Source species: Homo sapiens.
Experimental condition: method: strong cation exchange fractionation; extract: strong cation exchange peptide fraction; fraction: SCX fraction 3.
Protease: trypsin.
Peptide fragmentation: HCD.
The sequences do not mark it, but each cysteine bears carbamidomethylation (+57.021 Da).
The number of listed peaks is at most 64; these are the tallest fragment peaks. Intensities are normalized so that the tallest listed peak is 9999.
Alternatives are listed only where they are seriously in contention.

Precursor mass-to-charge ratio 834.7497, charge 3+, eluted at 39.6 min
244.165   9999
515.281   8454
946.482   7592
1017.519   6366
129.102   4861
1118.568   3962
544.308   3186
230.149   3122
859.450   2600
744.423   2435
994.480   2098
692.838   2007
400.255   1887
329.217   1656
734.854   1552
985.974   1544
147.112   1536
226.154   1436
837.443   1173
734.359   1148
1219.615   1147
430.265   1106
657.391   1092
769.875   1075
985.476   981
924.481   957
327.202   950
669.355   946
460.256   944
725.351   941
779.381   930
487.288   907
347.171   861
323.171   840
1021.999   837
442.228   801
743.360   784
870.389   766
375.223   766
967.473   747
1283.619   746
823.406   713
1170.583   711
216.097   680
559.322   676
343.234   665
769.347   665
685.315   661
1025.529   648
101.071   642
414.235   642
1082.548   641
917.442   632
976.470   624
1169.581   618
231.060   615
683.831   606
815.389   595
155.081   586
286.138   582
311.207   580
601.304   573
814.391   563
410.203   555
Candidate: TKVADPGPASTGSNTTASDSLGGSVPK
Est. probability: 0.99
PTMs: none
Monoisotopic mass: 2501.2245 Da
Error: +1.1 ppm
Explained intensity: 86%
Stretches of unproven order: T1-K2, P6-G7, P8-A9
Interpreted peaks: 147.112 is y1, 244.165 is y2, 343.234 is y3, 430.265 is y4, 487.288 is y5, 544.308 is y6, 657.391 is y7, 744.423 is y8, 859.450 is y9, 946.482 is y10, 1017.519 is y11, 1118.568 is y12, 1219.615 is y13, 917.442 is y20++, 994.480 is y22++, 230.149 is b2, 329.217 is b3, 400.255 is b4, 515.281 is b5, 669.355 is b7, 837.443 is b9, 924.481 is b10, 1025.529 is b11, 1082.548 is b12, 1169.581 is b13, 1283.619 is b14, 692.838 is b15++, 743.360 is b16++, 129.102 is y1-H2O, 226.154 is y2-H2O, 601.304 is y13-H2O++, 985.476 is y22-H2O++, 985.974 is y22-NH3++, 311.207 is b3-H2O, 683.831 is b15-H2O++, 734.359 is b16-H2O++, 734.854 is b16-NH3++, 769.875 is b17-H2O++, 155.081 is int(PG), 216.097 is int(NT), 286.138 is int(VAD), 323.171 is int(PGPA), 410.203 is int(PGPAS), 414.235 is int(KVAD), 1170.583 is b13 13C